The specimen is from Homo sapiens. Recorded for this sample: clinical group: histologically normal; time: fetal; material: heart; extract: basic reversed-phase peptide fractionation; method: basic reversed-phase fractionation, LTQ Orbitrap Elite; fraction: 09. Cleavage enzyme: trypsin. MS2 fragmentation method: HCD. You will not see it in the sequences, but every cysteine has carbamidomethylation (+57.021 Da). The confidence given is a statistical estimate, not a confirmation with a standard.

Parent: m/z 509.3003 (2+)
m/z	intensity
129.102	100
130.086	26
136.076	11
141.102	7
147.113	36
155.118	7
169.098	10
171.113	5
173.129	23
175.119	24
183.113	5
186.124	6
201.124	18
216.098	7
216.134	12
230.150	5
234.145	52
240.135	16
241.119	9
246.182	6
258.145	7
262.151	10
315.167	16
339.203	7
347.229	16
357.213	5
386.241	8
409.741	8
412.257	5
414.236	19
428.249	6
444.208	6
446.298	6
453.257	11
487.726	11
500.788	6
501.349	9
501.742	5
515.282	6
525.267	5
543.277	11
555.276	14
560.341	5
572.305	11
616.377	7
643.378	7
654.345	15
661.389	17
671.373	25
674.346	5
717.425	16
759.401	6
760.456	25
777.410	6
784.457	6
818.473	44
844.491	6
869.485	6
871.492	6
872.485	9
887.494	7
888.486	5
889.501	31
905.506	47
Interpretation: KEVTNVISK, 99%
Modifications: none | Chemical formula: C44H80N12O15 | Calculated monoisotopic mass: 1016.5866 Da | Precursor error: -0.6 ppm | Explained intensity: 63% | Cleavages seen: 8 of 8 | Protein: Myosin light chain kinase, smooth muscle (MYLK, Q15746) | Position in protein: 273-281 | Organism: Homo sapiens | Precursor neutral mass: 1016.586 Da | Residues whose order the peaks leave open: none
Identified fragments: y1 147.113, y2 234.145, y3 347.229, y4 446.298, y5 560.341, y6 661.389, y7 760.456, y8 889.501, b2 258.145, b3 357.213, b5 572.305, b6 671.373, b7 784.457, b8 871.492, y1-H2O 129.102, y1-NH3 130.086, y2-H2O 216.134, y6-H2O 643.378, b2-H2O 240.135, b2-NH3 241.119, b3-H2O 339.203, b5-NH3 555.276, b6-NH3 654.345, a2 230.150, precursor-NH3++ 500.788, int VT-CO 173.129, int VT-H2O 183.113, int VT 201.124, int TN 216.098, int VTN 315.167, int VTNV 414.236, int TNVI 428.249, int EVTN 444.208